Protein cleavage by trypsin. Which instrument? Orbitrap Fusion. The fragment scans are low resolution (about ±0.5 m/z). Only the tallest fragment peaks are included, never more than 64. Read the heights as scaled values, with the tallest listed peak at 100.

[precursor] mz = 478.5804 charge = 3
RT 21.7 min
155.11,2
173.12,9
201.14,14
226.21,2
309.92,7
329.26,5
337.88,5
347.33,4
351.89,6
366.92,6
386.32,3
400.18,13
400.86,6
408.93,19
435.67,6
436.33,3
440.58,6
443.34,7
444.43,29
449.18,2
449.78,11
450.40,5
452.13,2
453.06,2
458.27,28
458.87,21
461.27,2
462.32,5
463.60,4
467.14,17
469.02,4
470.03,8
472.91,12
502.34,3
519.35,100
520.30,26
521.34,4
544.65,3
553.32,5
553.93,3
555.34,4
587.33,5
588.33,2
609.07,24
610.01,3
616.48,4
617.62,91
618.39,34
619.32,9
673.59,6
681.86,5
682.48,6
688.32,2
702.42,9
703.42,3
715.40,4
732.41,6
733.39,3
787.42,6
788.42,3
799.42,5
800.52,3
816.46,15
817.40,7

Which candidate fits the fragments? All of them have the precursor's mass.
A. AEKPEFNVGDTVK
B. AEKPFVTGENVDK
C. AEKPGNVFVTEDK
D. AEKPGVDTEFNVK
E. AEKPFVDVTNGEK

The answer is AEKPEFNVGDTVK, option A. b and y ion matches: 20 for A, 5 for B, 5 for C, 6 for D and 7 for E.

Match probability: 99%
Assigned peaks:
| m/z | ion |
|---|---|
| 173.12 | a2 |
| 201.14 | b2 |
| 309.92 | y6^2+ |
| 347.33 | y3 |
| 366.92 | y7^2+ |
| 408.93 | b7^2+ |
| 458.27 | b8^2+ |
| 462.32 | y4 |
| 472.91 | precursor-H2O^3+ |
| 502.34 | y5-NH3 |
| 519.35 | y5 |
| 520.30 | y5 isotope |
| 553.32 | y10^2+ |
| 555.34 | b5 |
| 617.62 | y11^2+ |
| 681.86 | y12^2+ |
| 702.42 | b6 |
| 703.42 | b6 isotope |
| 732.41 | y7 |
| 733.39 | y7 isotope |
| 816.46 | b7 |
| 817.40 | b7 isotope |